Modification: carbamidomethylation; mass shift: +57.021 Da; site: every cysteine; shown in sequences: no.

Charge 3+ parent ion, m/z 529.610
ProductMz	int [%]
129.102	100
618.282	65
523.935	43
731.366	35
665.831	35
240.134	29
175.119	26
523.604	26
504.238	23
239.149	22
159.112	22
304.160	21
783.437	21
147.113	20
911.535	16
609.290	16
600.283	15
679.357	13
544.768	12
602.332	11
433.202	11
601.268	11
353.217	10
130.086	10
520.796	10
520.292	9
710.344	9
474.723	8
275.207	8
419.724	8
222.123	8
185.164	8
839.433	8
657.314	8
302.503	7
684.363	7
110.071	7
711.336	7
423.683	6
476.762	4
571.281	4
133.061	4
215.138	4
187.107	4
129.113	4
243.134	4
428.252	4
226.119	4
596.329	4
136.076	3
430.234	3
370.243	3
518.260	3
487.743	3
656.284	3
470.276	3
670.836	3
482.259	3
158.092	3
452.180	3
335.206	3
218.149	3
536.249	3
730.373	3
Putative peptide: QKIENDKINAEER 99%
Modified residues: none; Formula: C65H111N21O25; Theoretical neutral mass: 1585.8060 Da; Bonds covered: 11 of 12; Protein match: Uncharacterized protein (A0A7M6UDT2); Measured neutral mass: 1585.808 Da; Stretches of unproven order: Q1-K2
Peak labels:
  129.113 immonium R
  158.092 y1-NH3
  175.119 y1
  215.138 int(IE-CO)
  239.149 b2-H2O
  240.134 b2-NH3
  243.134 int(IE)
  304.160 y2
  353.217 b3-NH3
  370.243 b3
  419.724 b7-H2O^2+
  430.234 y7^2+
  433.202 y3
  482.259 b4-NH3
  487.743 y8^2+
  504.238 y4
  523.604 precursor-H2O^3+
  523.935 precursor-NH3^3+
  536.249 y9-NH3^2+
  544.768 y9^2+
  609.290 y10^2+
  618.282 y5
  657.314 y11-NH3^2+
  665.831 y11^2+
  710.344 b6-H2O
  731.366 y6

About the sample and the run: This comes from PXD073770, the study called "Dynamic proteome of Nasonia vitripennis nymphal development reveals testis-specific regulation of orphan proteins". The analysed material came from Nasonia vitripennis. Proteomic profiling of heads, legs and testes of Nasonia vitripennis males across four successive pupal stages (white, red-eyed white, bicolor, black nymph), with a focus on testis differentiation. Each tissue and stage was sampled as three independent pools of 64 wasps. Enzyme: trypsin. Measured on Q Exactive HF.